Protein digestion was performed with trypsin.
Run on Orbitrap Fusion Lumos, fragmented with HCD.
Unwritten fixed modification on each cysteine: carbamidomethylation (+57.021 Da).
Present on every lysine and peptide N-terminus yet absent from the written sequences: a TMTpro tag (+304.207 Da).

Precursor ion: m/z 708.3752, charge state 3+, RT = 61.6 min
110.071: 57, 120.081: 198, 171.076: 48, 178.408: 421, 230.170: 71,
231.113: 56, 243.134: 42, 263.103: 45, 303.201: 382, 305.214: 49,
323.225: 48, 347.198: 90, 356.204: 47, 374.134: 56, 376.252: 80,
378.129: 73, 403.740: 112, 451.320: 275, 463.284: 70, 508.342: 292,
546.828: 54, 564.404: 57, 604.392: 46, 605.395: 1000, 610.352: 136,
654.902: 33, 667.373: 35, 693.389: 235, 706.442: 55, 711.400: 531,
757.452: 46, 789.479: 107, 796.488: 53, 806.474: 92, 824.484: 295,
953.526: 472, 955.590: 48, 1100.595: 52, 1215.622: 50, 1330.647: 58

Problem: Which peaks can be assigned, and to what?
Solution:
120.081,Imm-F
243.134,int(IE)
263.103,int(FD)
303.201,y3 2+
305.214,whole tag
376.252,b1
378.129,int(FDD)
451.320,y1
463.284,b2
508.342,y2
605.395,y3
610.352,b3
693.389,b4-H2O
706.442,y4
711.400,b4
796.488,a5
806.474,b5-H2O
824.484,b5
953.526,b6
1100.595,b7
1215.622,b8
1330.647,b9

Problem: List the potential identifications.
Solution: ASFTIEFDDSTPGK [0.99]

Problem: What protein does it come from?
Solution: Centrosomal protein of 170 kDa (CEP170, Q5SW79), residues 278 to 291.

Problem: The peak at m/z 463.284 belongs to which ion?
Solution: The identity of the m/z 463.284 peak is b2: the first 2 residues (AS), charge 1+.

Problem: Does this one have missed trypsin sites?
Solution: The peptide contains none.